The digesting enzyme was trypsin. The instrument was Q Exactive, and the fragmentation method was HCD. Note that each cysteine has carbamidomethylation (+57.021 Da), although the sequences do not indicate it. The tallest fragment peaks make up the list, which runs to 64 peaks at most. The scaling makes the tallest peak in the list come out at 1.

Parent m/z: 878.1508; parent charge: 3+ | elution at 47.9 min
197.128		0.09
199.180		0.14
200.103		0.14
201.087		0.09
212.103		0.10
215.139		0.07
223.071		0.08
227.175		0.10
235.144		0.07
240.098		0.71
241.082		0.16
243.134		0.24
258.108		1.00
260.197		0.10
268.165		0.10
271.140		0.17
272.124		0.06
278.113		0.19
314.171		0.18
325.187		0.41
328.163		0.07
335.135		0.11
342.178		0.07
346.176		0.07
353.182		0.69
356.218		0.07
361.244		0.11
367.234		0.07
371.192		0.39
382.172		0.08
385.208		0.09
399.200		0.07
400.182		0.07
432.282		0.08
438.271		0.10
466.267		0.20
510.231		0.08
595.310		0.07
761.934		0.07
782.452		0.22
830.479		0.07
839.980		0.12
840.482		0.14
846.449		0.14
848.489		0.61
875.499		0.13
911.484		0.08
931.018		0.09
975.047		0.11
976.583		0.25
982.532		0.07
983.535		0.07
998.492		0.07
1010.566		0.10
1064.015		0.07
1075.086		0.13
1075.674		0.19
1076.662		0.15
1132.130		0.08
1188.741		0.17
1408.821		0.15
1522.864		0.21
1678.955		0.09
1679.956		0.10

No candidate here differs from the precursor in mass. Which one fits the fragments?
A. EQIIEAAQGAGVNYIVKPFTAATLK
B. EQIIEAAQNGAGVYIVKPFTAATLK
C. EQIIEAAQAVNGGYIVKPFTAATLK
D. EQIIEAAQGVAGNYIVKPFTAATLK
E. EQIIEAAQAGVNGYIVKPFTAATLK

The answer is E. Matching the b and y ions to the spectrum gives 12 for A, 12 for B, 15 for C, 14 for D and 17 for E.

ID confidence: 99%
Annotated peaks:
* 197.128 = internal-TL-H2O
* 199.180 = internal-II-CO
* 200.103 = internal-AQ
* 201.087 = internal-EA
* 215.139 = internal-TL
* 227.175 = internal-II
* 240.098 = b2-H2O
* 241.082 = b2-NH3
* 243.134 = internal-IE
* 258.108 = b2
* 260.197 = y2
* 271.140 = internal-AAQ
* 272.124 = internal-EAA
* 314.171 = internal-IEA
* 328.163 = internal-AQAG
* 335.135 = internal-NGY
* 342.178 = internal-AAQA
* 346.176 = internal-PFT
* 353.182 = b3-H2O
* 356.218 = internal-IIE
* 361.244 = y3
* 371.192 = b3
* 385.208 = internal-IEAA
* 400.182 = internal-EAAQ
* 432.282 = y4
* 466.267 = b4-H2O
* 595.310 = b5-H2O
* 761.934 = y14++
* 830.479 = y8-H2O
* 839.980 = y16++
* 840.482 = y16++ M+1
* 848.489 = y8
* 875.499 = y17++
* 931.018 = y18-NH3++
* 975.047 = y19++
* 976.583 = y9
* 1010.566 = y20++
* 1075.086 = y21++
* 1188.741 = y11
* 1408.821 = y13
* 1522.864 = y14
* 1678.955 = y16
* 1679.956 = y16 M+1